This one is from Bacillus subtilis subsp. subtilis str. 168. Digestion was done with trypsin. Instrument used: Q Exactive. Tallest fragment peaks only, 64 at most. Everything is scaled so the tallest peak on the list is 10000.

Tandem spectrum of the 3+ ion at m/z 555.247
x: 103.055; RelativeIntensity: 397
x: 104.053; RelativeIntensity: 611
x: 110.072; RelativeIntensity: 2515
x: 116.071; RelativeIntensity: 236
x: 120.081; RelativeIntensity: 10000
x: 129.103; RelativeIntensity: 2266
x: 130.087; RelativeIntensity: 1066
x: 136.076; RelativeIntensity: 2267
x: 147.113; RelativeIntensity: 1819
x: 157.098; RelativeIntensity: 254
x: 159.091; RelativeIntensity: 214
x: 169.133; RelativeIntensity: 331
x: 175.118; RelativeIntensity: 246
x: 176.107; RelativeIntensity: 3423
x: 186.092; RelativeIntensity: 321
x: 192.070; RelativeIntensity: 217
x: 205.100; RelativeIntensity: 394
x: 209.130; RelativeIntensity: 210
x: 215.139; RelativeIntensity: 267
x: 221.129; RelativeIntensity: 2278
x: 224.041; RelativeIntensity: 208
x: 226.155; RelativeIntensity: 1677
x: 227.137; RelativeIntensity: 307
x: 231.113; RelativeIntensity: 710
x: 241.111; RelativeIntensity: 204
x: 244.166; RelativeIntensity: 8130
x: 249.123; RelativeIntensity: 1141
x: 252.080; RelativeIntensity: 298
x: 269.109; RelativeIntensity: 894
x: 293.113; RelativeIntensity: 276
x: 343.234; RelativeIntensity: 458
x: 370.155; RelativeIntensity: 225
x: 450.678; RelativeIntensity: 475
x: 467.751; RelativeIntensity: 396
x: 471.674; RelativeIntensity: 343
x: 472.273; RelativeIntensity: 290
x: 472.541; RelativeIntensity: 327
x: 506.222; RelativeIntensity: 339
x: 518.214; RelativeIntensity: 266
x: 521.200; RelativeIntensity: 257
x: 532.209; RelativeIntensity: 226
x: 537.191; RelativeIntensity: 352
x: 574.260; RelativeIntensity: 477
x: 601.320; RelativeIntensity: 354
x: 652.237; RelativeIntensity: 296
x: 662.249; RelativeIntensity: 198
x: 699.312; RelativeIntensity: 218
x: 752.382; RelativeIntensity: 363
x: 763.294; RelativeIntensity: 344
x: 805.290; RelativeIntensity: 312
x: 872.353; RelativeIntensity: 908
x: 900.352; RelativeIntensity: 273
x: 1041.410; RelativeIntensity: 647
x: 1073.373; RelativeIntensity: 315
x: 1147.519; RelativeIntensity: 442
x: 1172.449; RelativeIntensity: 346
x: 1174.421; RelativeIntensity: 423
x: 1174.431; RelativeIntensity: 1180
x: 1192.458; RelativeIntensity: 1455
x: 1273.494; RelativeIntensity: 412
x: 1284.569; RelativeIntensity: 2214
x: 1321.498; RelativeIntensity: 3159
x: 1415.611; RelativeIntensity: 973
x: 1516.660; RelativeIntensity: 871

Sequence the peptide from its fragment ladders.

The precursor m/z of 555.247 at charge 3+ translates to a neutral mass of 1662.719 Da.

y ladder, starting at 19.018 for water plus a proton, read from the C-terminus:
y1 147.113: +128.095 = K
y2 244.166: +97.053 = P
y3 343.234: +99.068 = V
y4 472.273: +129.039 = E
y5 601.320: +129.047 = E
y? 1147.519: +546.199 = a stretch that the mass alone does not identify
y? 1284.569: +137.050 = H
y? 1415.611: +131.042 = M
y? 1516.660: +101.049 = T
How far from the last y ion to MH+? 147.07 = F

Reading the b ions from the N-terminus, with a proton (1.007) as the start:
b2 249.123: +248.116 = a mass that would fit F + T
b? 763.294: +514.171 = a stretch that the mass alone does not identify
b? 900.352: +137.058 = H
b? 1192.458: +292.106 = a mass that would fit E + Y
b? 1321.498: +129.040 = E
Final b -> MH+ less water: 324.22 = a stretch that the mass alone does not identify

Joining the ladders at b 763.294 and y 1147.519: 246.08 = a mass that would fit D + M
Joining the ladders at b 900.352 and y 601.320: 163.06 = Y

Together the steps give FTMH[gap 246.08]HYEEVPK, with each open stretch written as its mass.

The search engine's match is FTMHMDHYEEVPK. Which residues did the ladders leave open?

246.08: MD, 246.067 by calculation
The peptide's calculated mass is 1662.717 Da.

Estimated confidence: firm, 99%
Peak identities:
- 120.08: imm F
- 244.17: y2
- 1321.50: b10
- 110.07: imm H
- 221.13: a2
- 136.08: imm Y
- 129.10: y1-H2O
- 1284.57: y10
- 147.11: y1
- 226.16: y2-H2O
- 1192.46: b9
- 249.12: b2
- 130.09: y1-NH3
- 1415.61: y11
- 872.35: a7
- 269.11: MH internal
- 1516.66: y12
- 231.11: b2-H2O
- 104.05: imm M
- 574.26: y9²⁺
- 450.68: b7²⁺
- 343.23: y3
- 1147.52: y9
- 601.32: y5
- 763.29: b6
- 506.22: y12³⁺
- 472.54: y11³⁺
- 227.14: y2-NH3
- 472.27: y4
- 293.11: YE internal
- 900.35: b7
- 532.21: b8²⁺
- 370.16: TMH internal
- 241.11: MH-CO internal